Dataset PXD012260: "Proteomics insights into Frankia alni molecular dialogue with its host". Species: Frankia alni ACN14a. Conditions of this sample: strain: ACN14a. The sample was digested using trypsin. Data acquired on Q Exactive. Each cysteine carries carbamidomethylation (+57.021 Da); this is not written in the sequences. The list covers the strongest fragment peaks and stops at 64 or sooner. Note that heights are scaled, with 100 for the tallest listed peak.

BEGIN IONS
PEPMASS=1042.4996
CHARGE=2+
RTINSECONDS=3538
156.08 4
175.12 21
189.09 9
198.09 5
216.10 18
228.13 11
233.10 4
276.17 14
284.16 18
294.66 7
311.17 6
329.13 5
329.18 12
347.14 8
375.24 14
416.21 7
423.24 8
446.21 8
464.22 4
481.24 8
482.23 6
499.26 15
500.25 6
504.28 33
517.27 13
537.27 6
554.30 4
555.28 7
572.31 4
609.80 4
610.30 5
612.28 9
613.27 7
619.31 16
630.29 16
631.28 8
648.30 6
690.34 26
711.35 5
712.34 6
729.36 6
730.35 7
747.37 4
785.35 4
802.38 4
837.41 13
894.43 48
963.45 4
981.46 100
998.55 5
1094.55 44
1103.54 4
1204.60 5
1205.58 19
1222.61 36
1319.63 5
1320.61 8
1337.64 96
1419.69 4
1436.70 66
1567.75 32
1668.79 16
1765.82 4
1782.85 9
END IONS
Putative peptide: STINTMVDQLSGFADEVTR - 0.99
Mods: none; Monoisotopic mass: 2082.9892 Da; Precursor error: -2.2 ppm; Explained intensity: 88%; Bond coverage: 17 of 18; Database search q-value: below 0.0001; From protein: Circadian input-output histidine kinase CikA (FRAAL6455, Q0RBV2); Species: Frankia alni; Neutral mass: 2082.985 Da; Order taken from the database: S1-T2
Labelled peaks: 175.12 y1+; 189.09 b2+; 198.09 int NT-H2O; 216.10 int NT; 228.13 int IN; 233.10 int TM; 276.17 y2+; 284.16 b3-H2O+; 311.17 int TIN-H2O; 329.13 int NTM-H2O; 329.18 int TIN; 347.14 int NTM; 375.24 y3+; 416.21 b4+; 446.21 int NTMV; 482.23 y9-H2O++; 499.26 b5-H2O+; 504.28 y4+; 517.27 b5+; 619.31 y5+; 630.29 b6-H2O+; 648.30 b6+; 690.34 y6+; 729.36 b7-H2O+; 730.35 b7-NH3+; 747.37 b7+; 837.41 y7+; 894.43 y8+; 963.45 y9-H2O+; 981.46 y9+; 1094.55 y10+; 1103.54 b10+; 1204.60 y11-H2O+; 1205.58 y11-NH3+; 1222.61 y11+; 1319.63 y12-H2O+; 1320.61 y12-NH3+; 1337.64 y12+; 1419.69 y13-NH3+; 1436.70 y13+; 1567.75 y14+; 1668.79 y15+; 1765.82 y16-NH3+; 1782.85 y16+